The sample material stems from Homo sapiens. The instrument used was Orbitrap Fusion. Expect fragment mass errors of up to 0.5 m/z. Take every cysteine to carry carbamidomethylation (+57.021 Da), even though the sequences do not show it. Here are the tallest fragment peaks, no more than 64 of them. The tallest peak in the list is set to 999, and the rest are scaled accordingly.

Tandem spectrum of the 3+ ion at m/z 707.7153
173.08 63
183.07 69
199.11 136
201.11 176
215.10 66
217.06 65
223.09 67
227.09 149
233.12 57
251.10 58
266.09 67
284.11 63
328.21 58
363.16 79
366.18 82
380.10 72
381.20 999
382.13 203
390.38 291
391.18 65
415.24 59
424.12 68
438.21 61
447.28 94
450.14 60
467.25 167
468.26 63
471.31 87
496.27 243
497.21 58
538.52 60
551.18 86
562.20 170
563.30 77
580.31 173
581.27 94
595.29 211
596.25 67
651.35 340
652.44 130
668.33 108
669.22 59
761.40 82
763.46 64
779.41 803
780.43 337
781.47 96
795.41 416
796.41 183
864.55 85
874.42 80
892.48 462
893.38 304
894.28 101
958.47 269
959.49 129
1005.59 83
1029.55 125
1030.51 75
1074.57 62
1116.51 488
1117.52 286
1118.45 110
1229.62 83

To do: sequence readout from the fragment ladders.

The precursor ion at m/z 707.7153 carries charge 3+, so its neutral mass is 2120.124 Da.

Here is the y series, read from the C-terminus and starting from water plus a proton (19.018):
y2 284.11: +265.09 = a gap that may be H + K/Q (this step gives no order)
y3 381.20: +97.09 = P
y4 496.27: +115.07 = D
y5 595.29: +99.02 = V
y7 795.41: +200.12 = a gap that may be A + E, or L/I + S, or T + V (this step gives no order)
y8 958.47: +163.06 = Y
y9 1029.55: +71.08 = A
y10 1116.51: +86.96 = S
y11 1229.62: +113.11 = L/I
Remaining mass between the last y ion and MH+: 891.51 = an open gap

The b series is read from the N-terminus and starts from a proton (1.007):
b ion 366.18: +365.17 = an open gap
b ion 467.25: +101.07 = T
b ion 580.31: +113.06 = L/I
b ion 651.35: +71.04 = A
b ion 779.41: +128.06 = K/Q
b ion 892.48: +113.07 = L/I
b ion 1005.59: +113.11 = L/I

Together the steps give [365.17]TLA(K/Q)LLSAY[200.12]VDP[265.09], with each open stretch written as its mass. Leu and Ile weigh the same, so both are written L.

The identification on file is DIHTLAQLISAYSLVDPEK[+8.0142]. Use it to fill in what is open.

365.17 = DIH (calculated 365.170)
200.12 = SL (calculated 200.116)
265.09 = EK[+8.0142] (calculated 265.152)
Total: 2120.124 Da calculated, 2120.124 Da from the precursor.

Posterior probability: 0.99
Fragment annotation: 284.11 = y2, 381.20 = y3, 496.27 = y4, 595.29 = y5, 795.41 = y7, 958.47 = y8, 1029.55 = y9, 1116.51 = y10, 1229.62 = y11, 366.18 = b3, 467.25 = b4, 580.31 = b5, 651.35 = b6, 779.41 = b7, 390.38 = b7²⁺, 892.48 = b8, 1005.59 = b9, 266.09 = y2-H2O, 363.16 = y3-H2O, 562.20 = b5-H2O, 761.40 = b7-H2O, 874.42 = b8-H2O, 1074.57 = b10-H2O, 201.11 = a2, 382.13 = y3 13C, 468.26 = b4 13C, 497.21 = y4 13C, 563.30 = b5-H2O 13C, 596.25 = y5 13C, 652.44 = b6 13C, 780.43 = b7 13C, 796.41 = y7 13C, 893.38 = b8 13C, 959.49 = y8 13C, 1030.51 = y9 13C, 1117.52 = y10 13C